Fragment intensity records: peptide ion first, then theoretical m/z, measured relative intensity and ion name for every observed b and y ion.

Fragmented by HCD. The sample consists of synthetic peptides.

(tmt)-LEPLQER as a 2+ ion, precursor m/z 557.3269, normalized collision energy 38
175.119   100 "y1"
304.162   9 "y2"
321.682   1 "y5++"
343.254   41 "b1"
432.220   4 "y3"
472.297   96 "b2"
545.304   2 "y4"
569.350   21 "b3"
642.357   66 "y5"
682.434   33 "b4"
771.400   15 "y6"
810.492   15 "b5"
939.535   13 "b6"

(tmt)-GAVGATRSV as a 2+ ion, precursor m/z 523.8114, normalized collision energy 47
118.086   14 "y1"
205.118   16 "y2"
287.192   21 "b1"
358.229   58 "b2"
361.219   13 "y3"
421.756   20 "b7++"
457.297   36 "b3"
465.272   11 "b8++"
514.319   100 "b4"
585.356   72 "b5"
590.326   21 "y6"
686.403   23 "b6"
689.394   7 "y7"
760.431   7 "y8"

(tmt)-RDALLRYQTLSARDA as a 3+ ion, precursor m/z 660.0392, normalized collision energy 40
181.095   11 "y3++"
205.082   50 "y2"
251.153   39 "b2++"
286.671   17 "b3++"
343.213   28 "b4++"
361.183   28 "y3"
386.271   61 "b1"
399.755   22 "b5++"
432.220   22 "y4"
477.806   44 "b6++"
501.298   56 "b2"
519.252   67 "y5"
559.338   22 "b7++"
572.335   28 "b3"
623.367   17 "b8++"
632.336   67 "y6"
673.891   28 "b9++"
685.419   28 "b4"
703.891   44 "y12++"
730.433   39 "b10++"
733.384   100 "y7"
739.410   100 "y13++"
773.949   39 "b11++"
796.923   39 "y14++"
798.503   28 "b5"
809.467   56 "b12++"
861.442   50 "y8"
1024.506   61 "y9"

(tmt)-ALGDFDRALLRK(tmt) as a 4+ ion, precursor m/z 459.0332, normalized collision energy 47
266.692   1 "y2++"
301.207   100 "b1"
323.234   3 "y3++"
329.233   7 "y6+++"
376.276   54 "y1"
379.776   6 "y4++"
414.291   38 "b2"
415.295   22 "y5++"
416.598   7 "y8+++"
471.313   43 "b3"
493.345   1 "y6++"
502.772   32 "b7++"
538.290   10 "b8++"
586.340   81 "b4"
594.832   6 "b9++"
651.374   3 "b10++"
710.417   3 "y10++"
733.408   4 "b5"
848.435   9 "b6"
1004.536   1 "b7"

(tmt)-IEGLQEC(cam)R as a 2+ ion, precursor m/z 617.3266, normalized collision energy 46
175.119   56 "y1"
335.150   63 "y2"
343.254   35 "b1"
464.192   7 "y3"
472.297   46 "b2"
529.318   100 "b3"
592.251   6 "y4"
642.402   47 "b4"
705.335   4 "y5"
762.356   30 "y6"
770.461   16 "b5"
891.399   12 "y7"
899.504   5 "b6"

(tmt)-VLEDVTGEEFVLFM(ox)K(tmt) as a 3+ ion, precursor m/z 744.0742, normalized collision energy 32
329.239   7 "b1"
335.693   29 "y3++"
376.276   62 "y1"
392.235   15 "y4++"
441.770   5 "y5++"
442.323   4 "b2"
523.311   65 "y2"
670.380   100 "y3"
686.392   25 "b4"
783.464   74 "y4"
785.461   75 "b5"
882.532   21 "y5"
886.508   55 "b6"
943.530   26 "b7"
1029.600   7 "y6"
1072.572   34 "b8"
1158.643   4 "y7"
1201.615   83 "b9"
1348.683   34 "b10"
1447.752   14 "b11"
1560.836   6 "b12"